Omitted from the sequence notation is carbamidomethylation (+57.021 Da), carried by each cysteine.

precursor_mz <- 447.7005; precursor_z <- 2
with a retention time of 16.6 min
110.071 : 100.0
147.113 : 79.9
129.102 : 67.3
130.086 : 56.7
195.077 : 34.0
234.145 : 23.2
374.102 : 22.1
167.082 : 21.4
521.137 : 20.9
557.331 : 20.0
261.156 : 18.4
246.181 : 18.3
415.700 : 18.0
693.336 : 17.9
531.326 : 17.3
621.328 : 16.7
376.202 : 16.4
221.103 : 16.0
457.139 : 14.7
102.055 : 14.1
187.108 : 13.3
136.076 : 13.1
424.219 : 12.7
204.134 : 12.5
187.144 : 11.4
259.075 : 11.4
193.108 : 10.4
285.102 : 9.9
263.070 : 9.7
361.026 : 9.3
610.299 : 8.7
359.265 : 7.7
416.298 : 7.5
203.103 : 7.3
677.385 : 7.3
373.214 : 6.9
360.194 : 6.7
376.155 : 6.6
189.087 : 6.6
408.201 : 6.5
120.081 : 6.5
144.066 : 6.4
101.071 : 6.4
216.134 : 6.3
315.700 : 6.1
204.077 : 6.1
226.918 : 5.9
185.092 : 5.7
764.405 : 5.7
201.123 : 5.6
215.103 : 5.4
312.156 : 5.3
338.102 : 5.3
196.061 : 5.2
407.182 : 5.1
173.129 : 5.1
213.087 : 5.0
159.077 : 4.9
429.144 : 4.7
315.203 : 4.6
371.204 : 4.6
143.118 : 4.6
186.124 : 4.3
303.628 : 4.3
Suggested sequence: HM[Oxidation]WYGGK, 98%
Modifications: oxidation on M2; Monoisotopic mass: 893.3854 Da; Mass error: +1.2 ppm; Intensity explained: 49%; Protein: Sodium/potassium-transporting ATPase subunit alpha (A4LAB2); Termini: one end was not made by the enzyme
Assigned peaks: 147.113 -> y1, 204.134 -> y2, 261.156 -> y3, 424.219 -> y4, 610.299 -> y5, 285.102 -> b2, 129.102 -> y1-H2O, 130.086 -> y1-NH3, 186.124 -> y2-H2O, 187.108 -> y2-NH3, 693.336 -> y6-CH4SO, 221.103 -> b2-CH4SO, 407.182 -> b3-CH4SO, 415.700 -> parent-CH4SO²⁺, 110.071 -> Imm-H, 136.076 -> Imm-Y

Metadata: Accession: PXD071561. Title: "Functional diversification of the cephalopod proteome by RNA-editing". Sample species: Doryteuthis pealeii. The study examines how extensive ADAR-mediated RNA editing in the squid Doryteuthis pealeii diversifies its proteome. Recoded peptides were measured by quantitative proteomics, together with acetylation, ADP-ribosylation and ubiquitin enrichments and matching abundance runs, to assess effects on protein stability, localization, modifications and activity. Digest: trypsin. Data were collected with HCD fragmentation on Orbitrap Exploris 480.